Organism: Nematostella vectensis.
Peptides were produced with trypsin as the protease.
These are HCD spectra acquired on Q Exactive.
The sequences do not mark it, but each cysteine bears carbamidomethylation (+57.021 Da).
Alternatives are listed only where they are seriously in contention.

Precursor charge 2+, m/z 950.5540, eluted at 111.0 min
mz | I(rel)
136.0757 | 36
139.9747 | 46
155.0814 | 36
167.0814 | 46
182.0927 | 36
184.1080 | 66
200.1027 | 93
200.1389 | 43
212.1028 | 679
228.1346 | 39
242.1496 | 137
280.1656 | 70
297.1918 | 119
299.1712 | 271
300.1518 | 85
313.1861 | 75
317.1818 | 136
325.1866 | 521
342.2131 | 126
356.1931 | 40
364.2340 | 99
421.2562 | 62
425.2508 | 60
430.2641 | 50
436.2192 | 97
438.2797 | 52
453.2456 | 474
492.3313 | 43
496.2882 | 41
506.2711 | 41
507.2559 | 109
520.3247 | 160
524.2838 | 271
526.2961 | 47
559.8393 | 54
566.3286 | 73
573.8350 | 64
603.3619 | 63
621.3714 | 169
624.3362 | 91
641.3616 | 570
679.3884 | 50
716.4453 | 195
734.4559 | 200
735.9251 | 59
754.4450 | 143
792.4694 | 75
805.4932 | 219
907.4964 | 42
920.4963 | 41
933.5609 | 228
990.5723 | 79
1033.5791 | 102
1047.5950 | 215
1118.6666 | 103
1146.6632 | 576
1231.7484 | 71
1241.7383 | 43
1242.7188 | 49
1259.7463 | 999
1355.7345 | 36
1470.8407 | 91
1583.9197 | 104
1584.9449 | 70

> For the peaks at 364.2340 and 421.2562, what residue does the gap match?
The gap equals 57.0222 and corresponds to glycine (G), which has a residue mass of 57.0215.

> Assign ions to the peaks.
{"317.1818": "y3 +QAV", "430.2641": "y4 +I", "641.3616": "y6 +PN", "754.4450": "y7 +L", "364.2340": "b3 +LLH", "421.2562": "b4 +G", "520.3247": "b5 +V", "621.3714": "b6 +T", "734.4559": "b7 +I", "805.4932": "b8 +A", "990.5723": "b10 +QG", "1047.5950": "b11 +G", "1146.6632": "b12 +V", "573.8350": "b12^2+", "1259.7463": "b13 +L", "1470.8407": "b15 +PN", "735.9251": "b15^2+", "1583.9197": "b16 +I", "792.4694": "b16^2+", "299.1712": "y3-H2O", "300.1518": "y3-NH3", "624.3362": "y6-NH3", "603.3619": "b6-H2O", "716.4453": "b7-H2O", "1241.7383": "b13-H2O", "1242.7188": "b13-NH3", "492.3313": "a5", "1118.6666": "a12", "1231.7484": "a13", "184.1080": "internal PN-CO", "200.1027": "internal AQ", "200.1389": "internal NI-CO", "212.1028": "internal PN", "228.1346": "internal NI", "242.1496": "internal IQ", "313.1861": "internal IAQ", "325.1866": "internal LPN", "356.1931": "internal NIQ", "453.2456": "internal PNIQ", "524.2838": "internal PNIQA"}

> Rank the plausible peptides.
  LLHGVTIAQGGVLPNIQAV (secure, 99%)

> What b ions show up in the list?
b3, b4, b5, b6, b7, b8, b10, b11, b12, b13, b15 and b16.

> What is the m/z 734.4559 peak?
m/z 734.4559, ion b7, the first 7 residues (LLHGVTI), charge 1+.